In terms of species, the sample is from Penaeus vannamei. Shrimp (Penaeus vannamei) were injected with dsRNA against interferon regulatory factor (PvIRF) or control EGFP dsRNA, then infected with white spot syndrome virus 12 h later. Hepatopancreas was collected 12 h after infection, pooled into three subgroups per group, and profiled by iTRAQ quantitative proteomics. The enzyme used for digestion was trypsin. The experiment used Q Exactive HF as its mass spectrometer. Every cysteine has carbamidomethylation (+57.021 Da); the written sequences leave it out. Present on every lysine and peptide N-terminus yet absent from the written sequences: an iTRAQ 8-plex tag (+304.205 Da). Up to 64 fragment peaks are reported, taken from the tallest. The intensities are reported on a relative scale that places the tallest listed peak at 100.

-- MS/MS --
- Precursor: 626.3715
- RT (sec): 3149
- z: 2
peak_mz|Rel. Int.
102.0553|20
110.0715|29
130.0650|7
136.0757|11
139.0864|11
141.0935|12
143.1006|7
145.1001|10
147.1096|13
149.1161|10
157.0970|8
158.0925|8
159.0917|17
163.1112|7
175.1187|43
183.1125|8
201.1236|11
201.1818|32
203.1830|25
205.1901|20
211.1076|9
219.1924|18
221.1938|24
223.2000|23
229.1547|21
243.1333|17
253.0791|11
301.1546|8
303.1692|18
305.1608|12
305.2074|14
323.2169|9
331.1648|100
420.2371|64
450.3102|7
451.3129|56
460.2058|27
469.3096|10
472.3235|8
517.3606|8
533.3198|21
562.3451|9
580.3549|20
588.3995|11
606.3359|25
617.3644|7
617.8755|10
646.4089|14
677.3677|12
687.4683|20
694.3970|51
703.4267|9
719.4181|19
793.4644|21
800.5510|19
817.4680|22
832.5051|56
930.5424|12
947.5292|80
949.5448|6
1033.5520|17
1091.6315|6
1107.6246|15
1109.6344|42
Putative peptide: DLIGNLFR (confidence 0.99)
Molecular formula: C50[13C]7H94N15[15N]O15 | Monoisotopic mass: 1250.7290 Da | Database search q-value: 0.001 | Protein: Putative zinc transporter 7 (C7M84_025264, A0A423TYR7) | Protein positions: 24-31 | Taxon: Penaeus vannamei | Precursor neutral mass: 1250.728 Da
Peak identities: 420.2371 -> b1; 832.5051 -> y7; 175.1187 -> y1; 606.3359 -> y5; 817.4680 -> b5; 533.3198 -> b2; 719.4181 -> y6; 646.4089 -> b3; 305.1608 -> y2-NH3; 930.5424 -> b6; 703.4267 -> b4; 158.0925 -> y1-NH3; 617.3644 -> precursor-H2O^2+